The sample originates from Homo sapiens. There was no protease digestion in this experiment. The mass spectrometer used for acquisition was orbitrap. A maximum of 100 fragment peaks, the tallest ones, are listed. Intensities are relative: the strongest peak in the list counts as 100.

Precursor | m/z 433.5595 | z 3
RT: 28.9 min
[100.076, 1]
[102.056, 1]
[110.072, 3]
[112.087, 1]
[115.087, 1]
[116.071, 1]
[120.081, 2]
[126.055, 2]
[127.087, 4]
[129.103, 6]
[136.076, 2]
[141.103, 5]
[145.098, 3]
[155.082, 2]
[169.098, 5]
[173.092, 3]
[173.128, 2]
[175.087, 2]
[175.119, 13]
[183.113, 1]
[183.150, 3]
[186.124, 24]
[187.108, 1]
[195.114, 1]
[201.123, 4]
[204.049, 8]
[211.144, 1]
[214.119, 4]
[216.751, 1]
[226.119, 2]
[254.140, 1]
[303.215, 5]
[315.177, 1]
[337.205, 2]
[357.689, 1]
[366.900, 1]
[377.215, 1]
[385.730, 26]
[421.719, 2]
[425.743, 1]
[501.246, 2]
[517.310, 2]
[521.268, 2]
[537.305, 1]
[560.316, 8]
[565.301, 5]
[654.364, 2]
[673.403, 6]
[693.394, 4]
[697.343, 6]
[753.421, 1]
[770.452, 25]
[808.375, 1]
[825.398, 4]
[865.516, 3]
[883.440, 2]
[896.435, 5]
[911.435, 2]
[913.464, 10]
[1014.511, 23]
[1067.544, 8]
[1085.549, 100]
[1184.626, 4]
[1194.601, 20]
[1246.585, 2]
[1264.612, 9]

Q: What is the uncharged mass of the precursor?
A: In daltons, 1297.657, from (m/z − 1.00728) × 3.

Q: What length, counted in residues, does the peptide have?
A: It contains 11 residues.

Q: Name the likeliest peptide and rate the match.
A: NVATAQGRYYR
Confidence in the match: very strong, 99%

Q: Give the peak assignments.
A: imm. R-NH3 = 112.087, imm. Y = 136.076, int AT-CO = 145.098, int AT-H2O = 155.082, int AT = 173.092, y1 = 175.119, a2 = 186.124, b2 = 214.119, y5(2+) = 357.689, y6(2+) = 421.719, y3 = 501.246, y5-NH3 = 697.343, y6-NH3 = 825.398, y7-NH3 = 896.435, y7 = 913.464, y8 = 1014.511, y9-H2O = 1067.544, y9 = 1085.549, y10 = 1184.626

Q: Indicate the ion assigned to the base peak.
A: You are looking at y9 at m/z 1085.549, which corresponds to the last 9 residues (ATAQGRYYR), charge 1+.

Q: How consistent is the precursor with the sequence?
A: Error +3.0 ppm vs. calculated m/z 433.5582.

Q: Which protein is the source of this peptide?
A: Lysosomal alpha-mannosidase (MAN2B1, O00754), residues 298 to 308.